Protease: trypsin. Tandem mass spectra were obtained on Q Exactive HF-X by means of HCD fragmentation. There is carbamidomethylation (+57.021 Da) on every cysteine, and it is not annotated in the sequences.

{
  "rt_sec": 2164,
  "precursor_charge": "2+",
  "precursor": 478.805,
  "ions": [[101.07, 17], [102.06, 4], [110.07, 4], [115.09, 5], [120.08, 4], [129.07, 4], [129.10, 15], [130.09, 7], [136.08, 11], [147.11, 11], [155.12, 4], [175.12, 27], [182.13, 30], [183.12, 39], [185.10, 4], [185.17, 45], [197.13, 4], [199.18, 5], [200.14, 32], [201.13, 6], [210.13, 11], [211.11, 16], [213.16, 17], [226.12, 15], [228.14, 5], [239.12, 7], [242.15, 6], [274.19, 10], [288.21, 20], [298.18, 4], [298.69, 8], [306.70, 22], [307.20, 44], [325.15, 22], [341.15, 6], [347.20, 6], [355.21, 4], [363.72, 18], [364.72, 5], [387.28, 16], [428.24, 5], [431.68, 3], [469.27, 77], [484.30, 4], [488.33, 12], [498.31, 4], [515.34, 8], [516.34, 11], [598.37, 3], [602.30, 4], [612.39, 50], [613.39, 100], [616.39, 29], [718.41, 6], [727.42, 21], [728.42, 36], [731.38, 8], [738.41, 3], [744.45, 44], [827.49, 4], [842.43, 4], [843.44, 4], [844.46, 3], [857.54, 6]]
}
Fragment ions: 101.07: Imm-Q, 175.12: y1, 185.17: a2, 213.16: b2, 274.19: y2, 363.72: y6-H2O 2+, 387.28: y3, 488.33: y4, 598.37: y5-H2O, 616.39: y5, 727.42: y6-NH3, 744.45: y6
Top hit: VLQQTIVR
Confidence: 0.99
Lower-ranked matches: none close
Elemental formula: C42H77N13O12 | Share of listed intensity explained: 26% | Backbone bonds with an ion: 6 of 7 | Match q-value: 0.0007 | Protein: Na+/H+ antiporter (RAK27_06485, A0AAW9K1A9) | Taxon: Carnobacterium maltaromaticum | Residues whose order the peaks leave open: V1-L2